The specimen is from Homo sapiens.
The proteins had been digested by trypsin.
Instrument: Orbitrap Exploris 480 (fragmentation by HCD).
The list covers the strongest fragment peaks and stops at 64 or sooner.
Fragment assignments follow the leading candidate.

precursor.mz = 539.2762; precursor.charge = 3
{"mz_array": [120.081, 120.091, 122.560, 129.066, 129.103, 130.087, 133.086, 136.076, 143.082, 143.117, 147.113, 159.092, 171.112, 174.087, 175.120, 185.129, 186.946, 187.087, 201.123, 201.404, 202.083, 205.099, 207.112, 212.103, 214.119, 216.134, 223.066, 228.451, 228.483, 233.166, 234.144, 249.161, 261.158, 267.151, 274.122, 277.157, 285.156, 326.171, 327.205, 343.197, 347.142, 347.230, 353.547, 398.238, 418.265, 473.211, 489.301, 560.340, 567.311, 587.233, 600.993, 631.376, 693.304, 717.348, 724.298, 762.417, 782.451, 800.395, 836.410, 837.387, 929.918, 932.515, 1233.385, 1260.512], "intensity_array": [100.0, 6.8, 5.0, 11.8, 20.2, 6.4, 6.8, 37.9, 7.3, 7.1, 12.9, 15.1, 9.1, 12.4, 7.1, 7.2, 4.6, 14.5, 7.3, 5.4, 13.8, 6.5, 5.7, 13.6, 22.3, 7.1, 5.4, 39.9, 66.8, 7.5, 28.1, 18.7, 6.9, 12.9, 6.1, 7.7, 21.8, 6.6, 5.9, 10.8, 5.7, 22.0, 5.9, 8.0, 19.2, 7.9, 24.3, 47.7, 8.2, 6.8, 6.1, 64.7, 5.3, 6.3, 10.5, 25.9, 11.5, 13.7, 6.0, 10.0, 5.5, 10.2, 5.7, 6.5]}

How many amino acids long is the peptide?
Residues: 16.

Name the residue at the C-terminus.
It is lysine (K).

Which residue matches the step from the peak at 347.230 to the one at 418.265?
gap=71.035; residue=alanine (A); residue mass=71.037

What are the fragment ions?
{"y1": 147.113, "y2": 234.144, "y3": 347.230, "y4": 418.265, "y5": 489.301, "y6": 560.340, "y7": 631.376, "y8": 762.417, "y10": 932.515, "b2": 202.083, "y1-18": 129.103, "y1-17": 130.087, "y2-18": 216.134, "y4-17(2+)": 201.123, "b7-17": 724.298, "b8-17": 837.387, "a2": 174.087, "int(AA)": 143.082, "int(GL-28)": 143.117, "int(GL)": 171.112, "int(AL)": 185.129, "int(FG)": 205.099, "int(AAA)": 214.119, "int(MAA)": 274.122, "int(AAAA)": 285.156, "int(AAAL)": 327.205, "int(AALS)": 343.197, "imm. F": 120.081}

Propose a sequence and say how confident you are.
NSTSFFGLMAAAALSK - 99%

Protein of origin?
Solute carrier family 25 member 33 (SLC25A33, Q9BSK2), residues 229 to 244.

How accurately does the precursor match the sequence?
The error is -0.5 ppm, given a calculated m/z of 539.2765.